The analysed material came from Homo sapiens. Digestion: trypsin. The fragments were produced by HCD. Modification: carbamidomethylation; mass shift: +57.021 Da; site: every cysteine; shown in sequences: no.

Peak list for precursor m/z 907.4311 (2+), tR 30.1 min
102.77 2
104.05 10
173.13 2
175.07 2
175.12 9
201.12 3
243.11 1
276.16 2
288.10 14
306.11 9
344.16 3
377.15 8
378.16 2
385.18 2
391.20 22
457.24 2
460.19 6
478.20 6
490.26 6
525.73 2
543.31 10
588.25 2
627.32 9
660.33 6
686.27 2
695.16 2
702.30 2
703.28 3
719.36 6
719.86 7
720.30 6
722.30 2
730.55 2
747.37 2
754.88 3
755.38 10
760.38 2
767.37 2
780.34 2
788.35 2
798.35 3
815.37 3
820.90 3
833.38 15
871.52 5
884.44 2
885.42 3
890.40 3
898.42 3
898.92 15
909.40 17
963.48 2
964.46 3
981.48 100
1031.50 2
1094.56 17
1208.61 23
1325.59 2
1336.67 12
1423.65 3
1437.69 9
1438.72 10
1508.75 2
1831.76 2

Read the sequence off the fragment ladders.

Given a precursor m/z of 907.4311 and a charge of 2+, the neutral mass equals 1812.848 Da.

y series read C-terminus first; origin at water plus a proton (19.018):
y1 175.12: +156.10 = R
y3 391.20: +216.08 = tentatively D + T, or E + S, order unknown
y4 490.26: +99.06 = V
y5 627.32: +137.06 = H
y6 755.38: +128.06 = Q
y8 981.48: +226.10 = tentatively E + P, order unknown
y9 1094.56: +113.08 = L/I
y10 1208.61: +114.05 = N
y11 1336.67: +128.06 = Q
y13 1508.75: +172.08 = tentatively A + T, order unknown
Mass difference, last y ion to MH+: 305.10 = a stretch of undetermined residues

b-ion series, N-terminus onward, starting at 1.007 (a proton):
b2 175.07: +174.06 = perhaps S + S
b3 306.11: +131.04 = M
b4 377.15: +71.04 = A
b5 478.20: +101.05 = T
b7 720.30: +242.10 = tentatively N + Q, order unknown
b8 833.38: +113.08 = L/I
b? 1423.65: +590.27 = a stretch of undetermined residues
Last b ion to whole peptide (MH+, less water): 372.19 = a stretch of undetermined residues

Putting the steps together: [174.06]MATQNL[226.10]QHV[216.08]R. This is not a full sequence. I and L are not distinguished.

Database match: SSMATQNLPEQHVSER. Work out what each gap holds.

174.06 Da is SS, whose residues add up to 174.064.
226.10 Da is PE, whose residues add up to 226.095.
216.08 Da is SE, whose residues add up to 216.075.
Total: 1812.842 Da calculated, 1812.848 Da from the precursor.

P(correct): 99%
Labelled peaks: [(175.12, "y1"), (391.20, "y3"), (490.26, "y4"), (627.32, "y5"), (755.38, "y6"), (981.48, "y8"), (1094.56, "y9"), (1208.61, "y10"), (1336.67, "y11"), (1437.69, "y12"), (719.36, "y12++"), (1508.75, "y13"), (754.88, "y13++"), (175.07, "b2"), (306.11, "b3"), (377.15, "b4"), (478.20, "b5"), (720.30, "b7"), (833.38, "b8"), (1423.65, "b13"), (963.48, "y8-H2O"), (964.46, "y8-NH3"), (660.33, "y11-NH3++"), (288.10, "b3-H2O"), (460.19, "b5-H2O"), (588.25, "b6-H2O"), (702.30, "b7-H2O"), (703.28, "b7-NH3"), (815.37, "b8-H2O"), (898.42, "prec-H2O++"), (898.92, "prec-NH3++"), (243.11, "internal QN"), (344.16, "internal TQN"), (457.24, "internal TQNL"), (104.05, "M immonium"), (719.86, "y12++ M+1")]